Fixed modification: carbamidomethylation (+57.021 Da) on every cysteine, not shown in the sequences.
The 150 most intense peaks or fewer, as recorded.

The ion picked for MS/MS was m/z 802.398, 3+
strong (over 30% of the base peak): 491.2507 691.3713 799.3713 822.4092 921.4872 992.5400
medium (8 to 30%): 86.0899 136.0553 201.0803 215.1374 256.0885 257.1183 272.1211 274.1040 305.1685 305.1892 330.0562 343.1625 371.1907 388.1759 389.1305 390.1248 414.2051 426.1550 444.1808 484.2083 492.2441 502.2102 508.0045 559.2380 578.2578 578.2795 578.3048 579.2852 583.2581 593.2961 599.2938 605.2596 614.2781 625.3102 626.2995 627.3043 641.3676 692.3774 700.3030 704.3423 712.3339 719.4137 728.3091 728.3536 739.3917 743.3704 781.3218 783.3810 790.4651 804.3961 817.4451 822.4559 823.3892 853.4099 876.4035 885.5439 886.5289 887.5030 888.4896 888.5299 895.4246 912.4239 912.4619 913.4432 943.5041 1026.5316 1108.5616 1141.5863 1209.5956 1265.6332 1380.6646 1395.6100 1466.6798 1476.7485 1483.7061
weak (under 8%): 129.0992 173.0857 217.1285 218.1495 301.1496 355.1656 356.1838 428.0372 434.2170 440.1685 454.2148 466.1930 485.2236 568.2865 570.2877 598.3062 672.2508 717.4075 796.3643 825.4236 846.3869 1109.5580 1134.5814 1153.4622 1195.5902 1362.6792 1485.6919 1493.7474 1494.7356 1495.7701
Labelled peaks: 218.1495 is y2 +AK | 434.2170 is y4 +ES | 491.2507 is y5 +G | 578.2795 is y6 +S | 691.3713 is y7 +L | 822.4092 is y8 +M | 921.4872 is y9 +V | 1493.7474 is y15 | 272.1211 is b3 +AEA | 444.1808 is b5 +GD | 614.2781 is b7 +VA | 728.3091 is b8 +N | 799.3713 is b9 +A | 912.4239 is b10 +I | 804.3961 is y8-H2O | 426.1550 is b5-H2O | 895.4246 is b10-NH3 | 1466.6798 is b16-H2O | 274.1040 is int. DGT | 343.1625 is int. AGDV | 389.1305 is int. DGTD | 692.3774 is y7+i
Peptide candidates:
  AEAGDVANAILDGTDAVMLSGESAK (prob. 99%)
Modified residues: none | Molecular formula: C99H165N27O40S | Bond coverage: 13 of 24 | Organism: Escherichia coli

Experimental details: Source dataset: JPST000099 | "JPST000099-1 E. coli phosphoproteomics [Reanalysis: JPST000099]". The biological source of the sample is Escherichia coli. Sample details: extract: phosphopeptide enrichment. Peptides were produced with trypsin as the protease. Which instrument? TripleTOF 5600.